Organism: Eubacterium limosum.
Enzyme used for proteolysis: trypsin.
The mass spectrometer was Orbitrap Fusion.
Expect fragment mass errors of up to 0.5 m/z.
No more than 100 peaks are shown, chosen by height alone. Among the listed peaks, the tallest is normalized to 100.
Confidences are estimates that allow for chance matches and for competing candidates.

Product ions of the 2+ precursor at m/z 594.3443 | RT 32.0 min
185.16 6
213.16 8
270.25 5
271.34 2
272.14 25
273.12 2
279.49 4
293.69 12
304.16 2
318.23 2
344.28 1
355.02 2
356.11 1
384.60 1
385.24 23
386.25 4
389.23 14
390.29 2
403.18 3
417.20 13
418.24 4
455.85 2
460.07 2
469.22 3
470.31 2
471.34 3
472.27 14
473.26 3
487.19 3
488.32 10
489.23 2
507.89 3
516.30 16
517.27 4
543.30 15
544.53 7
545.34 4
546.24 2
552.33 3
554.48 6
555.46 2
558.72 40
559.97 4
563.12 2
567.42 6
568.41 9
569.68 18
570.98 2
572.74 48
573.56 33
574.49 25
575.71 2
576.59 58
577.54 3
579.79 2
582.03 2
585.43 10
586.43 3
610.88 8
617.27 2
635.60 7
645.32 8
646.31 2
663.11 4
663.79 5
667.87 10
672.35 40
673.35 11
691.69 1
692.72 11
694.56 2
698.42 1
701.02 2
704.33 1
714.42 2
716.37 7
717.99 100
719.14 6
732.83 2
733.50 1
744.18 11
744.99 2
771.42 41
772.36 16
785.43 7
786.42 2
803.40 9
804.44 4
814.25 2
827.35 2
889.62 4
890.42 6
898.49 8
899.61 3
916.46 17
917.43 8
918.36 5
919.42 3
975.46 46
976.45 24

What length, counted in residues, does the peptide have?
Length: 11 residues.

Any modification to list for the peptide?
No.

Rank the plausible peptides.
VLGFVEASLPR
Confidence: confident

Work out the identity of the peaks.
y9 at 975.46; y7 at 771.42; y6 at 672.35; y2 at 272.14; y9 iso1 at 976.45; y3 at 385.24; b9 at 916.46; y7 iso1 at 772.36; b5 at 516.30; y5 at 543.30; y4 at 472.27; a4 at 389.23; b4 at 417.20; y6 iso1 at 673.35; precursor-18^2 at 585.43; y9^2 or a5 at 488.32; b8 at 803.40; b2 at 213.16; b6 at 645.32; b9-18 at 898.49; b9 iso1 at 917.43; b7 at 716.37; b8-18 at 785.43; a2 at 185.16; b3 at 270.25; b4 iso1 at 418.24; b5 iso1 at 517.27; b8 iso1 at 804.44; y4 iso1 at 473.26; b9-18 iso1 at 899.61; b6 iso1 at 646.31; b8-18 iso1 at 786.42